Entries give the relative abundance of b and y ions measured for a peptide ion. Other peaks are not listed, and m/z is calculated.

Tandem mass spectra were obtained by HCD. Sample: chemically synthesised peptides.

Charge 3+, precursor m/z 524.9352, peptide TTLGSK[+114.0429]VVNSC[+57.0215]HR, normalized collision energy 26
203.103 26 [b2]; 312.178 1 [y2]; 337.145 3 [y5^2]; 386.680 3 [y6^2]; 472.209 2 [y3]
557.283 4 [y8^2]; 559.241 6 [y4]; 600.799 10 [y9^2]; 629.309 65 [y10^2]; 673.283 14 [y5]
685.852 100 [y11^2]; 736.375 9 [y12^2]; 772.352 7 [y6]; 801.446 2 [b7]; 871.420 3 [y7]

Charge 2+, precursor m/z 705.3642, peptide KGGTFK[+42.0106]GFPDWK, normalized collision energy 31
147.113 32 [y1]; 186.124 12 [b2]; 333.192 100 [y2]; 448.219 6 [y3]; 491.261 4 [b5]
545.272 44 [y4]; 661.367 17 [b6]; 692.340 3 [y5]; 718.388 11 [b7]; 749.362 21 [y6]
865.457 40 [b8]; 919.467 10 [y7]; 962.509 46 [b9]; 1066.536 10 [y8]; 1077.536 83 [b10]
1224.605 23 [y10]; 1263.616 14 [b11]; 1281.626 22 [y11]

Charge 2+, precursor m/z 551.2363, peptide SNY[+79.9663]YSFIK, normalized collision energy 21
147.113 38 [y1]; 202.082 66 [b2]; 260.197 17 [y2]; 407.265 15 [y3]; 445.112 48 [b3]
450.699 1 [y6^2]; 494.297 30 [y4]; 507.720 49 [y7^2]; 608.175 9 [b4]; 657.361 56 [y5]
695.207 4 [b5]; 842.276 6 [b6]; 900.390 100 [y6]; 955.360 9 [b7]; 1014.433 5 [y7]

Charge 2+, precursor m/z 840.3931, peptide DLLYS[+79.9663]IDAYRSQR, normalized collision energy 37
175.119 44 [y1]; 229.118 76 [b2]; 303.178 4 [y2]; 342.202 23 [b3]; 390.210 16 [y3]
390.709 100 [y6^2]; 448.223 12 [y7^2]; 504.765 16 [y8^2]; 505.266 7 [b4]; 780.411 25 [y6]
782.880 25 [y12^2]; 895.438 8 [y7]

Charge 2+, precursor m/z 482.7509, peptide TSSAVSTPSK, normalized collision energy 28
147.113 12 [y1]; 189.087 46 [b2]; 234.145 3 [y2]; 276.119 3 [b3]; 309.676 5 [y6^2]
331.198 45 [y3]; 347.156 8 [b4]; 388.711 4 [y8^2]; 432.245 11 [y4]; 446.225 4 [b5]
519.277 52 [y5]; 618.346 45 [y6]; 689.383 36 [y7]; 776.415 100 [y8]; 863.447 18 [y9]